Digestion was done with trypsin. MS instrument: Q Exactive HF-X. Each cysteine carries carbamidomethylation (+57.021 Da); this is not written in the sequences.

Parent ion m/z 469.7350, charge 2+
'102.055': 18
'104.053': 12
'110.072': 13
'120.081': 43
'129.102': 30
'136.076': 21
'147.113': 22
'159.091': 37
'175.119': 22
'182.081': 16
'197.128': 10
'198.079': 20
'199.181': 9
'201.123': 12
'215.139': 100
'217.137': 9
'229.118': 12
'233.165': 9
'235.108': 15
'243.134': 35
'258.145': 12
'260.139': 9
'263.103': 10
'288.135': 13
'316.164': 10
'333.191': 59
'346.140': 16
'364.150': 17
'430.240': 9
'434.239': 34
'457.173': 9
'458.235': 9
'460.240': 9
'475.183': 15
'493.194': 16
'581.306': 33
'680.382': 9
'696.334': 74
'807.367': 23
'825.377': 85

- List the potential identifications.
  IEDFTWK
Confidence in the match: 99%

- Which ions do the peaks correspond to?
  m/z 102.055: imm(E)
m/z 120.081: imm(F)
m/z 129.102: y1-H2O
m/z 147.113: y1
m/z 159.091: imm(W)
m/z 215.139: a2
m/z 235.108: int. DF-CO
m/z 243.134: b2
m/z 260.139: int. TW-CO
m/z 263.103: int. DF
m/z 288.135: int. TW
m/z 316.164: y2-NH3
m/z 333.191: y2
m/z 346.140: int. DFT-H2O
m/z 364.150: int. DFT
m/z 434.239: y3
m/z 493.194: int. EDFT
m/z 581.306: y4
m/z 696.334: y5
m/z 807.367: y6-H2O
m/z 825.377: y6